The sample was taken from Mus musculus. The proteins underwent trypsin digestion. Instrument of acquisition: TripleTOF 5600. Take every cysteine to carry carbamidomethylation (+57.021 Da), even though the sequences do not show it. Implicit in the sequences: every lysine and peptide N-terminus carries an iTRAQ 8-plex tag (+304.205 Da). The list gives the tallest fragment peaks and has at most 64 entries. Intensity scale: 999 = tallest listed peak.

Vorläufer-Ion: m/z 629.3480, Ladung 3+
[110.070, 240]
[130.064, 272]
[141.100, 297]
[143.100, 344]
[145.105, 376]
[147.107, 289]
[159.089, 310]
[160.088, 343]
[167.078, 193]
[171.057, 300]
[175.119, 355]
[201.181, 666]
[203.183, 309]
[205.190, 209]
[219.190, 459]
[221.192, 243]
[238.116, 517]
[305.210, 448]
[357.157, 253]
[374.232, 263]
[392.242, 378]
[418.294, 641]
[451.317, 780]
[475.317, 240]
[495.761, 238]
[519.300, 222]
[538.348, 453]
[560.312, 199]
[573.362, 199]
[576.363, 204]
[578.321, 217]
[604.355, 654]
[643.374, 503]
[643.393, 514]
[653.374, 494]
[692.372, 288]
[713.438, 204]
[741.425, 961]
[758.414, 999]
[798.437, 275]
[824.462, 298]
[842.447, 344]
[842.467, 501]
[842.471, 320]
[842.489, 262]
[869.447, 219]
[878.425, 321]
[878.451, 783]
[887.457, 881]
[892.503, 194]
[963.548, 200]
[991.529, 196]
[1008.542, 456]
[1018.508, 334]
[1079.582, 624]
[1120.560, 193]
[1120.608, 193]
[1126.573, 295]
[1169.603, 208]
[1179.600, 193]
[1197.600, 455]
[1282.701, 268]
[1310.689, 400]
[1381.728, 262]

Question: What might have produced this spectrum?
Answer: SWWGGLEIDSK (99%)

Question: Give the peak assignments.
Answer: 159.089 (imm(W)), 305.210 (intact tag), 392.242 (b1+), 451.317 (y1+), 538.348 (y2+), 560.312 (b2-H2O+), 578.321 (b2+), 653.374 (y3+), 878.451 (b5+), 991.529 (b6+), 1120.560 (b7+)

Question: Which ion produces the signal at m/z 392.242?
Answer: m/z 392.242 is due to b1+, that is, the first residue (S), charge 1+.

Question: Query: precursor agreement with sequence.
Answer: Calculated m/z 629.3471 implies an error of +1.4 ppm.

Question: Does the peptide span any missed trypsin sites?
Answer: No, none.